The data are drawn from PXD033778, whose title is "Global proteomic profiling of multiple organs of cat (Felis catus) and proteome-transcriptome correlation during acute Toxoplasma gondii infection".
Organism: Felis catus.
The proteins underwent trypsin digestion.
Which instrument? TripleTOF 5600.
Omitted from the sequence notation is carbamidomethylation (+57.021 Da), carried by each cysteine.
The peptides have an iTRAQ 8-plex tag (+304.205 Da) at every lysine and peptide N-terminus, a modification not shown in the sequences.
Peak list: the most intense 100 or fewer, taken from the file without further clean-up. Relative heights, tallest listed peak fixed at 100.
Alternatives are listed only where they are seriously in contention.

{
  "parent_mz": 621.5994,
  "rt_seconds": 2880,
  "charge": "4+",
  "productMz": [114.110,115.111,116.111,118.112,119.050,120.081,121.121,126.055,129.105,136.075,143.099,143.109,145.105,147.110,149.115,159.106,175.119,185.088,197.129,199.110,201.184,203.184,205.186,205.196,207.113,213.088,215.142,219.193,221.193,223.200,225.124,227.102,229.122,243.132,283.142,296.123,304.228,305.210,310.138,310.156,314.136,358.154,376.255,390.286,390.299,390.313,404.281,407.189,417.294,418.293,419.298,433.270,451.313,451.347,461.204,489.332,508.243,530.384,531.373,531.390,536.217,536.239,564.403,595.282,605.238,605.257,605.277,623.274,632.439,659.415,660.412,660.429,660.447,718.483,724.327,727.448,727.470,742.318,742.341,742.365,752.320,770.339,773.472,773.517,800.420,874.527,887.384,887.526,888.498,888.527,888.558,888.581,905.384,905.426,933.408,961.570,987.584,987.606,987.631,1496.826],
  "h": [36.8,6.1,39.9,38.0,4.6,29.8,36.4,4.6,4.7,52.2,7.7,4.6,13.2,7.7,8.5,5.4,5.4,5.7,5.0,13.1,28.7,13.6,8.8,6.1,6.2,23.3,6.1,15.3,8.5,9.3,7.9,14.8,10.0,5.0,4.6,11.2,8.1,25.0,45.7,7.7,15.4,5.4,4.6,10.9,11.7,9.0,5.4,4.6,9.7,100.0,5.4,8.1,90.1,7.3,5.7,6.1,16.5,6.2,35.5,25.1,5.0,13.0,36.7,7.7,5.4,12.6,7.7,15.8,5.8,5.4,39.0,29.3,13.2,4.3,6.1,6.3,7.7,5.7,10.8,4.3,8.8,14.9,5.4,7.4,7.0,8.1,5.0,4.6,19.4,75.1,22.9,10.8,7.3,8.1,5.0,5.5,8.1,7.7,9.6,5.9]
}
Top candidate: IIELDVPPDPESFYLK (very high, 99%)
Elemental formula: C103[13C]14H183N23[15N]2O33
Theoretical neutral mass: 2482.3821 Da
Mass error: -5.5 ppm
Cleavages seen: 11 of 15
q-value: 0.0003
Measured neutral mass: 2482.368 Da
Residues whose order the peaks leave open: P7-E11
Ions assigned:
b1: 418.293
y1: 451.313
b5: 888.527
Y immonium: 136.075
int(PPD): 310.138
tag reporter: 116.111
tag reporter: 118.112
tag reporter: 114.110
y2: 564.403
tag reporter: 121.121
b2: 531.373
b3: 660.429
cleaved tag: 305.210
int(PES): 314.136
int(PPDPE): 536.239
a1: 390.299
int(PES-H2O): 296.123
y4: 874.527
y3: 727.470
b6: 987.606
b4: 773.517
tag reporter: 115.111
a3: 632.439
int(PESF): 461.204
y5: 961.570
b1 isotope: 419.298